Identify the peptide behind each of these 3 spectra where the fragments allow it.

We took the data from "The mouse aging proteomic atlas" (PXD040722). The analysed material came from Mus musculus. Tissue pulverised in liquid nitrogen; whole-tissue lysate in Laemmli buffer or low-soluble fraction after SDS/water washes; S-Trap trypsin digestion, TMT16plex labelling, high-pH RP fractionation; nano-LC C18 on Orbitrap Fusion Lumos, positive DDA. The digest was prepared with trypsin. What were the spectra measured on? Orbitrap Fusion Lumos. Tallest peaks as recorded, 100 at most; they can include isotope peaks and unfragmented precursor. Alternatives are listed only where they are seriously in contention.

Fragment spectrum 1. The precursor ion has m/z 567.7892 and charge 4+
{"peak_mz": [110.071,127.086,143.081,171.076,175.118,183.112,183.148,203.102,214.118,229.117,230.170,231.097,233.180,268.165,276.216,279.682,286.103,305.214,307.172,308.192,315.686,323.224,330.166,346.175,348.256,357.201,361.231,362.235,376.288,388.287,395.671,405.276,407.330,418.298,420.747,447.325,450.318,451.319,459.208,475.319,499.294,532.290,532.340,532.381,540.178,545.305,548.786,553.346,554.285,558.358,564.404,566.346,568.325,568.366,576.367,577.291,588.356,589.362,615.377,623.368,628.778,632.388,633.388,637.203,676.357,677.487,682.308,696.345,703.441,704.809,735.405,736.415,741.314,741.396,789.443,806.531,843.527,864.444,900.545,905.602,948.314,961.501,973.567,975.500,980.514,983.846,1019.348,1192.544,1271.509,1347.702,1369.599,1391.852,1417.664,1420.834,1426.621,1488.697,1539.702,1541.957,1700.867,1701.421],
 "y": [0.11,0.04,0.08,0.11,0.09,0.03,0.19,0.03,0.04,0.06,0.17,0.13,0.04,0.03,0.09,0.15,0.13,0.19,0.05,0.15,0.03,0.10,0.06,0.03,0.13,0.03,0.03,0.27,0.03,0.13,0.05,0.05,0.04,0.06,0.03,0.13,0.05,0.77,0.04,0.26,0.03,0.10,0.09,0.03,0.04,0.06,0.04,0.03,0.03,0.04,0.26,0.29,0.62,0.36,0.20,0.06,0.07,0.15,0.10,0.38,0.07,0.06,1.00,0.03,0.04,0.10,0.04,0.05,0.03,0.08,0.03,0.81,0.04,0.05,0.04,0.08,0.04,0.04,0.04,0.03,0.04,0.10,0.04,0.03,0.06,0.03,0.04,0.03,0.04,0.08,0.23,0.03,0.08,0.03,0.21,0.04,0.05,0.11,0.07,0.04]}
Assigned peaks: no ion series assigned
Candidates, best first: unassigned

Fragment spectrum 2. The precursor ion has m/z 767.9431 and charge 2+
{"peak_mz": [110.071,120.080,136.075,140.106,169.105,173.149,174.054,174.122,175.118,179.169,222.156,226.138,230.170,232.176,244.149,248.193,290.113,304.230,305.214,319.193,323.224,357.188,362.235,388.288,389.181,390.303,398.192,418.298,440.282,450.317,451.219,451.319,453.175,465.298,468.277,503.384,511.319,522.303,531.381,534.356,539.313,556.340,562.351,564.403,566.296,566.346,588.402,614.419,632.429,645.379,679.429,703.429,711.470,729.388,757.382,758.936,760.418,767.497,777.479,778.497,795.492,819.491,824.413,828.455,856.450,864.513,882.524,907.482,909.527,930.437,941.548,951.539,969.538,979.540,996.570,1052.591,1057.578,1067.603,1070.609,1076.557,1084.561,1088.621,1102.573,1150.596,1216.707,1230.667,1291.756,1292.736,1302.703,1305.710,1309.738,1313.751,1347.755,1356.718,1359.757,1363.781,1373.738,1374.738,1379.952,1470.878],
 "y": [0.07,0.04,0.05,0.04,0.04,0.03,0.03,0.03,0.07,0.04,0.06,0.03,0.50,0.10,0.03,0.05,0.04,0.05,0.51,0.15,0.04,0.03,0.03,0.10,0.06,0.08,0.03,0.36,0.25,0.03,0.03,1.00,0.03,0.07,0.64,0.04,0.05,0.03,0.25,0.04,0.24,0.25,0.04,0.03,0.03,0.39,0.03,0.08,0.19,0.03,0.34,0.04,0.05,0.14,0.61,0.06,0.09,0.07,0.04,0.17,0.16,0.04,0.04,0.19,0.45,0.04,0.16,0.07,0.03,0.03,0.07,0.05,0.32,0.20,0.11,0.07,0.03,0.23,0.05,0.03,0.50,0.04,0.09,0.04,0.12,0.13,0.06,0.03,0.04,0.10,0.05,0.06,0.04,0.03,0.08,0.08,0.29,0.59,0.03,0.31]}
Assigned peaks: 451.319 = y1 +K[+304.2071], 564.403 = y2 +I, 711.470 = y3 +F, 362.235 = b1 +[+304.2071]-G, 562.351 = b3 +SL, 824.413 = b5 +M[+15.9949]D, 1084.561 = b7 +FI, 760.418 = b5-CH4SO, 907.482 = b6-CH4SO, 534.356 = a3, 758.936 = prec-H2O^2+, 120.080 = imm F, 305.214 = cleaved tag
Candidates, best first:
  [+304.2071]-GSLM[+15.9949]DFIK[+304.2071] - doubtful

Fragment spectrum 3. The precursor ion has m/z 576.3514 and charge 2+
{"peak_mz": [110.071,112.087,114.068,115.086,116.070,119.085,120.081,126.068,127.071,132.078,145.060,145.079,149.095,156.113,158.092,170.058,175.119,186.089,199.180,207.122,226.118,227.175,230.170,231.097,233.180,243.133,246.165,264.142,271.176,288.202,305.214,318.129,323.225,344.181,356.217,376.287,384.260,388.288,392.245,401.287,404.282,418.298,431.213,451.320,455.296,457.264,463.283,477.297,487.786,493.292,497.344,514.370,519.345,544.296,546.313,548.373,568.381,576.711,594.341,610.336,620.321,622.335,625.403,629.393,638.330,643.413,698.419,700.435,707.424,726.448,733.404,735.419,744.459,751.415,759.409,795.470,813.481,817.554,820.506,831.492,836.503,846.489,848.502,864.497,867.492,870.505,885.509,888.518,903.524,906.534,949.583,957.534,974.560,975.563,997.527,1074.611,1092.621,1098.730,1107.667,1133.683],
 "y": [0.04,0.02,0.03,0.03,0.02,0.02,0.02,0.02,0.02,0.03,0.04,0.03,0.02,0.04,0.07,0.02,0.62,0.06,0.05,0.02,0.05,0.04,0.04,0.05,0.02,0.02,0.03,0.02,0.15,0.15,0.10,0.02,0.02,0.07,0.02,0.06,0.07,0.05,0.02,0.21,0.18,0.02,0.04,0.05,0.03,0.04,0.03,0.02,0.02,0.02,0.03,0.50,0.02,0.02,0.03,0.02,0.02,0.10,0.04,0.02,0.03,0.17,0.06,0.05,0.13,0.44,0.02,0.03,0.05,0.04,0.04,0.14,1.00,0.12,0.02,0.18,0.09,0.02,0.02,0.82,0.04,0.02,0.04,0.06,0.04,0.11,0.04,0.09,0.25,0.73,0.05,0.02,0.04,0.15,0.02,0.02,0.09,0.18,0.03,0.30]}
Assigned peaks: 175.119 = y1 +R, 288.202 = y2 +L, 401.287 = y3 +L, 514.370 = y4 +L, 418.298 = b1 +[+304.2071]-L, 638.330 = b3 +C[+45.9877]A, 751.415 = b4 +L, 864.497 = b5 +L, 158.092 = y1-NH3, 271.176 = y2-NH3, 384.260 = y3-NH3, 497.344 = y4-NH3, 568.381 = y5-NH3, 620.321 = b3-H2O, 733.404 = b4-H2O, 846.489 = b5-H2O, 610.336 = a3, 836.503 = a5, 112.087 = imm R-NH3, 305.214 = cleaved tag
Candidates, best first:
  [+304.2071]-LC[+45.9877]ALLLR - leaning